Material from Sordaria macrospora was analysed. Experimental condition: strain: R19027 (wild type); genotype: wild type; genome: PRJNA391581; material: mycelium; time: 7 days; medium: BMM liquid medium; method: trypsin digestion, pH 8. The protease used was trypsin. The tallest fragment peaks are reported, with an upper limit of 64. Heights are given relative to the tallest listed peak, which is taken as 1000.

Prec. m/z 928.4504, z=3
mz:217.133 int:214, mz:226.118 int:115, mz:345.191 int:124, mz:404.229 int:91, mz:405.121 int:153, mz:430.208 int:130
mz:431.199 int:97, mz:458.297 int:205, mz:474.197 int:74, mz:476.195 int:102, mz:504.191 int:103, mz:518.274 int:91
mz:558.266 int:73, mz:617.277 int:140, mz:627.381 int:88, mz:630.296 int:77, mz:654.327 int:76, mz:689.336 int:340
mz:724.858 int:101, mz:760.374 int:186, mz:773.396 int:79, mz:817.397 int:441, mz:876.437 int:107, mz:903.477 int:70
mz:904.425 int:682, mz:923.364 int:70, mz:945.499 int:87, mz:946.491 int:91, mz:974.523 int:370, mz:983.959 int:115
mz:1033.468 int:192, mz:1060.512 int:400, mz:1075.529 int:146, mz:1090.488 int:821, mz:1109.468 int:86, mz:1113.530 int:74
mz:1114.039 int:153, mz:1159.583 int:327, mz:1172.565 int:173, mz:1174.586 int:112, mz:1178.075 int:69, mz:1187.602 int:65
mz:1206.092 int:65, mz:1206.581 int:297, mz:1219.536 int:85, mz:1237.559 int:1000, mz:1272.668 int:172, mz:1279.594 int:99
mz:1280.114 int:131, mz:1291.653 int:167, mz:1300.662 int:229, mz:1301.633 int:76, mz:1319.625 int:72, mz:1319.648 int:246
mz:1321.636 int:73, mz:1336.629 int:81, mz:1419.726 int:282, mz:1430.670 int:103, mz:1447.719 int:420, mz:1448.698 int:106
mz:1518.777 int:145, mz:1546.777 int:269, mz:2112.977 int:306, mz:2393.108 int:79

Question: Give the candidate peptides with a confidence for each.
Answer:
1. AGPFGQLFRPDNFVFGQ[Deamidated]SGAGNNWAK (secure)

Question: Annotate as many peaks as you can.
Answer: 226.118: b3; 404.229: y3; 430.208: b5; 474.197: internal PDNF; 518.274: y4; 558.266: b6; 654.327: b7-NH3; 689.336: y6; 760.374: y7; 817.397: y8; 904.425: y9; 974.523: b9; 1033.468: y10; 1090.488: y11; 1113.530: y20++; 1114.039: y20++ M+1; 1206.092: y22++; 1219.536: y12-H2O; 1237.559: y12; 1336.629: y13; 1430.670: b13-NH3; 1447.719: b13; 1518.777: a14; 1546.777: b14; 2112.977: y19; 2393.108: y22-H2O

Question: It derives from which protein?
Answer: Tubulin beta chain (SMACR_00640, A0A8S8ZB69), residues 32 to 57.

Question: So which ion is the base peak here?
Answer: What appears at m/z 1237.559 is y12, namely the last 12 residues (FGQSGAGNNWAK), charge 1+.